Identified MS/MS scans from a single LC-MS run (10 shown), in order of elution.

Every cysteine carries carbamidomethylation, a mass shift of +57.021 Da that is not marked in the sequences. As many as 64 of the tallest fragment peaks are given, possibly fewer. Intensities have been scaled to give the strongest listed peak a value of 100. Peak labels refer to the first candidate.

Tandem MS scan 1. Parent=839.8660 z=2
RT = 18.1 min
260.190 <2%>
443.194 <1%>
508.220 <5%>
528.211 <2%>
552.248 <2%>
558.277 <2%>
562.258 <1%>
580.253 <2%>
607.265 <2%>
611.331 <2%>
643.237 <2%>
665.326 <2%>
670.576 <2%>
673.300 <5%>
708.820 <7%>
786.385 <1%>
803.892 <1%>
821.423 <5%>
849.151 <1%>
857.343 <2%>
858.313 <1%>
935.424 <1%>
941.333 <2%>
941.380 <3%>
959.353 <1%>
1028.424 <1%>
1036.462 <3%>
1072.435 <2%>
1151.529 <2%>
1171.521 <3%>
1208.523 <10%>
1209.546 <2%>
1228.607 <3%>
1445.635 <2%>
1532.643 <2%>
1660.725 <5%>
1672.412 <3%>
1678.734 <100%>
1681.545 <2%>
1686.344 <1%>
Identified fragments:
y4: 508.220
y5 +V: 607.265
y7 +TI: 821.423
y8 +N: 935.424
y9 +T: 1036.462
y10 +D: 1151.529
y11 +G: 1208.523
y12^2 +H: 673.300
y13^2 +A: 708.820
b5: 528.211
b6 +D: 643.237
b8 +TN: 858.313
b9 +T: 959.353
b10 +I: 1072.435
b11 +V: 1171.521
b13 +CN: 1445.635
b14 +S: 1532.643
b9-18: 941.380
parent: 1678.734
y11 isotope: 1209.546
Ranking:
1. FDAHGDTNTIVCNSK: 0.99
Calculated monoisotopic mass: 1677.7417 Da; Error: -14.4 ppm; Bonds covered: 12 of 14; Organism: Camelus dromedarius

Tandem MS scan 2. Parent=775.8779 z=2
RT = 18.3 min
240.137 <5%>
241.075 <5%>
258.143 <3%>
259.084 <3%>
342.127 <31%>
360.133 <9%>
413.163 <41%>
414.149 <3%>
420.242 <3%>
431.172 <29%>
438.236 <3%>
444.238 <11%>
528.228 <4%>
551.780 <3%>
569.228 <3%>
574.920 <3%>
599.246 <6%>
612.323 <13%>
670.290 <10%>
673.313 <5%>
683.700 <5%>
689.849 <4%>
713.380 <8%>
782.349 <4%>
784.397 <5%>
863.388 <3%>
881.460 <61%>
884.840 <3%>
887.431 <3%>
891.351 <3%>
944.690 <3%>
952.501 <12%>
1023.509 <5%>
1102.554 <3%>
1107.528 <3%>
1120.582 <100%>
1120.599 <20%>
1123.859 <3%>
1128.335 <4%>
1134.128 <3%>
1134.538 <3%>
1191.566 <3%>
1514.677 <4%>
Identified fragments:
y4: 444.238
y6 +PA: 612.323
y7 +T: 713.380
y8 +A: 784.397
y9 +P: 881.460
y10 +A: 952.501
y11 +A: 1023.509
y12 +P: 1120.599
b2 +[+42.0106]-SE: 259.084
b3 +T: 360.133
b4 +A: 431.172
b5 +P: 528.228
b6 +A: 599.246
b7 +A: 670.290
b12: 1107.528
y2-18: 258.143
y12-18: 1102.554
y12-18^2: 551.780
b2-18: 241.075
b3-18: 342.127
b4-18: 413.163
Ranking:
1. [+42.0106]-SETAPAAPATPAPAEK: 0.99
Calculated monoisotopic mass: 1549.7624 Da; Error: -13.6 ppm; Bonds covered: 10 of 15; Organism: Camelus dromedarius

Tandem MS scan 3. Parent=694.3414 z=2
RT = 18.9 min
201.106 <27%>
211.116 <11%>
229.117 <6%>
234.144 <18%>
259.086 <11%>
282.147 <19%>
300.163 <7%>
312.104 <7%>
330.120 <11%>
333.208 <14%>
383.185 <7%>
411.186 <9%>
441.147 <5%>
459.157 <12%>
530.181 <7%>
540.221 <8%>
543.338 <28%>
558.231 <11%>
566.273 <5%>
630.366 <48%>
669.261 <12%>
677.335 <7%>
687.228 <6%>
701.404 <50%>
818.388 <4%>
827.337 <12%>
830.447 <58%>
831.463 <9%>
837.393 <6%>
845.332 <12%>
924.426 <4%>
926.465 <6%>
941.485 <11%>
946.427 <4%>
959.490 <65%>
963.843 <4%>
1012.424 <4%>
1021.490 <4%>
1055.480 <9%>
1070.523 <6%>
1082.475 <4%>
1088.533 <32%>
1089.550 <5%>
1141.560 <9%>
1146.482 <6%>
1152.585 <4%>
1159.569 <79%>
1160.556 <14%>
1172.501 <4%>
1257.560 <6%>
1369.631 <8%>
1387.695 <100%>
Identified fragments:
y2 +SK: 234.144
y3 +V: 333.208
y5 +PI: 543.338
y6 +S: 630.366
y7 +A: 701.404
y8 +E: 830.447
y9 +E: 959.490
y10 +E: 1088.533
y11 +A: 1159.569
b2 +EV: 229.117
b3 +A: 300.163
b5 +EE: 558.231
b8 +EAS: 845.332
b10 +PI: 1055.480
y9-18: 941.485
y10-18: 1070.523
y11-18: 1141.560
b3-18: 282.147
b4-18: 411.186
b5-18: 540.221
b6-18: 669.261
b8-18: 827.337
int. EE: 259.086
int. AEE: 330.120
y8 isotope: 831.463
y10 isotope: 1089.550
y11 isotope: 1160.556
Ranking:
1. EVAEEEASPIVSK: 0.99
Calculated monoisotopic mass: 1386.6878 Da; Error: -14.1 ppm; Bonds covered: 9 of 12; Organism: Camelus dromedarius

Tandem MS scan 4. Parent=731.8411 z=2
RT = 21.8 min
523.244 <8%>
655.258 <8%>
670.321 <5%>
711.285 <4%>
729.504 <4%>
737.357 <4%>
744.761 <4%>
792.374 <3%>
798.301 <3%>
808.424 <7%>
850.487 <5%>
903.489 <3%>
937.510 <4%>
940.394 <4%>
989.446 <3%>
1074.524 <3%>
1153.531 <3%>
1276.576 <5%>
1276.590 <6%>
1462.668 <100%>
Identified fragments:
y4: 523.244
y7 +ATL: 808.424
y9 +HE: 1074.524
y11 +SD: 1276.590
b6: 655.258
b9 +ATL: 940.394
parent: 1462.668
Ranking:
1. SVSDHEATLSNFR: 0.90
Calculated monoisotopic mass: 1461.6848 Da; Error: -11.7 ppm; Bonds covered: 4 of 12; Organism: Camelus dromedarius

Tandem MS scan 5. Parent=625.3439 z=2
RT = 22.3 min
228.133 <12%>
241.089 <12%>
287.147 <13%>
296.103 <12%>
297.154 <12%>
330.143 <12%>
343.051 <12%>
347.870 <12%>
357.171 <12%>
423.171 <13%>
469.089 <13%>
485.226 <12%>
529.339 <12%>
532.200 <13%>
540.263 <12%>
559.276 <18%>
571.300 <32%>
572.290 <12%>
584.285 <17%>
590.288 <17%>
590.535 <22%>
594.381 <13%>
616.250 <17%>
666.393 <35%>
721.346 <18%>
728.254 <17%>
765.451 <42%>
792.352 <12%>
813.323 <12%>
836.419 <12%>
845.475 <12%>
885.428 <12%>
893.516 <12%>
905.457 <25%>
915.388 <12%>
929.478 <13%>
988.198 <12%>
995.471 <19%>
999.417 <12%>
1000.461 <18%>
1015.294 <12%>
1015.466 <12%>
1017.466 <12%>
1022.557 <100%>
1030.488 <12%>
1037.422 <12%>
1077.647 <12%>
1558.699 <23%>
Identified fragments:
y5: 529.339
y6 +H: 666.393
y7 +V: 765.451
y8 +Q: 893.516
y9 +E: 1022.557
b2 +VQ: 228.133
b3 +E: 357.171
b4 +Q: 485.226
b5 +V: 584.285
b6 +H: 721.346
b8 +AL: 905.457
Ranking:
1. VQEQVHALLGR: 0.99
Calculated monoisotopic mass: 1248.6939 Da; Error: -16.5 ppm; Bonds covered: 6 of 10; Organism: Camelus dromedarius

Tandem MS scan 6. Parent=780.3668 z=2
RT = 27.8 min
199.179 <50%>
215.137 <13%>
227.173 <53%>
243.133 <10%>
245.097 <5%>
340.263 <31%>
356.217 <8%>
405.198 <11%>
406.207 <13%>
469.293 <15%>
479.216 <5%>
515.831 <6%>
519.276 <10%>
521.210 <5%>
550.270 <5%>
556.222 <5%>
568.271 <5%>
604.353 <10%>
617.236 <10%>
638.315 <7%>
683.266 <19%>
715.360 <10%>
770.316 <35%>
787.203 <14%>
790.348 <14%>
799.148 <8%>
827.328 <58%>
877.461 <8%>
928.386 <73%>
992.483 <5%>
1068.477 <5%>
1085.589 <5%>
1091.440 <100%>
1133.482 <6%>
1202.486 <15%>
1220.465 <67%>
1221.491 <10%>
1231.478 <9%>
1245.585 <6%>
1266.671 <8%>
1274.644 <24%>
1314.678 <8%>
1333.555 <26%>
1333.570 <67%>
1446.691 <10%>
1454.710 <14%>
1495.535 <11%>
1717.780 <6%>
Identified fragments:
y3 +EEK: 405.198
y4 +Y: 568.271
y5 +D: 683.266
y6 +S: 770.316
y7 +G: 827.328
y8 +T: 928.386
y9 +Y: 1091.440
y10 +E: 1220.465
y11 +L: 1333.570
y12 +L: 1446.691
b2 +LL: 227.173
b3 +L: 340.263
b4 +E: 469.293
b8: 877.461
b9 +D: 992.483
y4-18: 550.270
y10-18: 1202.486
a2: 199.179
int. LE-28: 215.137
int. LE: 243.133
int. LLE: 356.217
int. LLEY: 519.276
Ranking:
1. LLLEYTGSDYEEK: 0.99
Calculated monoisotopic mass: 1558.7403 Da; Error: -13.6 ppm; Bonds covered: 10 of 12

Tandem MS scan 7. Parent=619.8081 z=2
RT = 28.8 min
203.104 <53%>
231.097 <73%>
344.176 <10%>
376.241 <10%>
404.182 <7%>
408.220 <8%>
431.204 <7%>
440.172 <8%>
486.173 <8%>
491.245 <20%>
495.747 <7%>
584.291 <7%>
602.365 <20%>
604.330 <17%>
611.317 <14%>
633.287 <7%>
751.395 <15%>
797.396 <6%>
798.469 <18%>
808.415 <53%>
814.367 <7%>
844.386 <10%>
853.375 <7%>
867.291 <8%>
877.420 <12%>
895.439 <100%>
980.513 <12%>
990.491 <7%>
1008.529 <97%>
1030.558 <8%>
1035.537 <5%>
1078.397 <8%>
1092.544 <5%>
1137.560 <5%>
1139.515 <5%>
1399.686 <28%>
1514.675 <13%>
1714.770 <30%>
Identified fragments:
y4: 491.245
y5 +L: 604.330
y6 +F: 751.395
y7 +G: 808.415
y8 +S: 895.439
y9 +L: 1008.529
y10 +E: 1137.560
b2 +TE: 231.097
b3 +L: 344.176
b4 +S: 431.204
b10: 1092.544
y8-18: 877.420
y9-18: 990.491
y9-18^2: 495.747
a2: 203.104
parent-17^2: 611.317
Ranking:
1. TELSGFLDTQK: 0.99
Calculated monoisotopic mass: 1237.6190 Da; Error: -14.0 ppm; Bonds covered: 8 of 10; Organism: Camelus dromedarius

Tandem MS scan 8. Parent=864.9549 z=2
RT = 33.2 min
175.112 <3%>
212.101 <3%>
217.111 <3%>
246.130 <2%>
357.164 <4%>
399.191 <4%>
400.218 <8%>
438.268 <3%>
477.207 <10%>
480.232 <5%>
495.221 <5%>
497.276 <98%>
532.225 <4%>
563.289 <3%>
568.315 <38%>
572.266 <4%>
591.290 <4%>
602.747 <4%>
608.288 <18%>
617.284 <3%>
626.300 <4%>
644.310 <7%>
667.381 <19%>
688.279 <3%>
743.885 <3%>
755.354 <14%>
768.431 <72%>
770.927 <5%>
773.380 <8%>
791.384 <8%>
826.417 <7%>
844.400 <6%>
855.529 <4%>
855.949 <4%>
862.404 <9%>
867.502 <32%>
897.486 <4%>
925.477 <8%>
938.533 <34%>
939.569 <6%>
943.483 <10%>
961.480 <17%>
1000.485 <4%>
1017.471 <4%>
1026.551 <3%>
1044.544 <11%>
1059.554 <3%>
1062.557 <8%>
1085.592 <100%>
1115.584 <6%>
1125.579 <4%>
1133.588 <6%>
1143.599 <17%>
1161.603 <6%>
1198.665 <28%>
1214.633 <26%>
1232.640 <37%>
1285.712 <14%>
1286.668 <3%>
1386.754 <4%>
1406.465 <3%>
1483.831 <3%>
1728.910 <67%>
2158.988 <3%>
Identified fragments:
y1 +R: 175.112
y4 +PGA: 400.218
y5 +P: 497.276
y6 +A: 568.315
y7 +V: 667.381
y8 +T: 768.431
y9 +V: 867.502
y10 +A: 938.533
y11 +F: 1085.592
y12 +L: 1198.665
y13 +S: 1285.712
y14 +T: 1386.754
y15 +P: 1483.831
y16^2 +G: 770.927
b7: 644.310
b8 +F: 791.384
b9 +A: 862.404
b10 +V: 961.480
b11 +T: 1062.557
b12 +V: 1161.603
b13 +A: 1232.640
b7-18: 626.300
b8-18: 773.380
b9-18: 844.400
b10-18: 943.483
b11-18: 1044.544
b12-18: 1143.599
b13-18: 1214.633
parent-18^2: 855.949
parent: 1728.910
Ranking:
1. STGPTSLFAVTVAPPGAR: 0.99
Calculated monoisotopic mass: 1727.9206 Da; Error: -14.7 ppm; Bonds covered: 14 of 17; Organism: Camelus dromedarius

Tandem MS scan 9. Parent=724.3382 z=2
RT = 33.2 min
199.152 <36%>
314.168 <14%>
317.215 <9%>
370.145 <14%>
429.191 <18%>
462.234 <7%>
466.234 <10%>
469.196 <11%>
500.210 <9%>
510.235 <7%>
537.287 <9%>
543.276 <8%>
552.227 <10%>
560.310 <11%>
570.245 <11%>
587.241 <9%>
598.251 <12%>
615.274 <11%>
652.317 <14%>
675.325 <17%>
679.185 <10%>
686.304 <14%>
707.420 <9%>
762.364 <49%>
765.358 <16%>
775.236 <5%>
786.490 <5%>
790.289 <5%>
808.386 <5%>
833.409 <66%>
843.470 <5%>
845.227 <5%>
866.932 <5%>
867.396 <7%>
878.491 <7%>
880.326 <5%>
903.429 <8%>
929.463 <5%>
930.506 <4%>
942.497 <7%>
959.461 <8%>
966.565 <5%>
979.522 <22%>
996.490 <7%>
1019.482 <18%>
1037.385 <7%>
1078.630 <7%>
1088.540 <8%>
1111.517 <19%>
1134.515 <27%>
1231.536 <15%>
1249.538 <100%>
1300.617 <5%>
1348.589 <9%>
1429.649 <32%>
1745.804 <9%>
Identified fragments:
y3 +GLK: 317.215
y5 +GW: 560.310
y6 +D: 675.325
y7 +S: 762.364
y8 +A: 833.409
y9 +W: 1019.482
y9^2: 510.235
y10 +D: 1134.515
y11 +D: 1249.538
y12 +V: 1348.589
b3 +VVD: 314.168
b4 +D: 429.191
b5 +W: 615.274
b6 +A: 686.304
y5-17: 543.276
y11-18: 1231.536
Ranking:
1. VVDDWASDGWGLK: 0.99
Calculated monoisotopic mass: 1446.6779 Da; Error: -11.1 ppm; Bonds covered: 9 of 12; Organism: Camelus dromedarius

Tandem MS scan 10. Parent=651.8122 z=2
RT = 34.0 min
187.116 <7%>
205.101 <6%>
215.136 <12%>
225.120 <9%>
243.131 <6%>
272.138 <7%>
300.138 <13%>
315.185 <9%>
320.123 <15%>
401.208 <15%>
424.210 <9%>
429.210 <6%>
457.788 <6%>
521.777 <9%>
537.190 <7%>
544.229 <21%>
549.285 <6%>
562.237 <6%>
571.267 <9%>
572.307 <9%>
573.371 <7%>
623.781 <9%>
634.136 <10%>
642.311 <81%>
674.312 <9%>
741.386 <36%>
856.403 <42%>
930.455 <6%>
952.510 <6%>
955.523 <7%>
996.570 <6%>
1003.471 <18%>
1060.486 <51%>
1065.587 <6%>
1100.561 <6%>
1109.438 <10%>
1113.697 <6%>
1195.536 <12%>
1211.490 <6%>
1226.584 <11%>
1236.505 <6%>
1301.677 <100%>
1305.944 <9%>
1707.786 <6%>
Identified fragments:
y3 +NYK: 424.210
y4 +F: 571.267
y5 +A: 642.311
y6 +V: 741.386
y7 +D: 856.403
y8 +F: 1003.471
y9 +G: 1060.486
b2 +EL: 243.131
b5 +GFD: 562.237
b2-18: 225.120
b4-18: 429.210
b5-18: 544.229
a2: 215.136
int. GFD: 320.123
Ranking:
1. ELGFDVAFNYK: 0.99
Calculated monoisotopic mass: 1301.6292 Da; Error: -14.8 ppm; Bonds covered: 7 of 10

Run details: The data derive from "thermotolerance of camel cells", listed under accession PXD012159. Origin (species): Camelus dromedarius. The study examines how dromedary camel cells tolerate heat by applying acute and chronic heat shock and profiling the proteome. The sample: material: cells. For digestion, trypsin was used. The instrument in this experiment was TripleTOF 5600.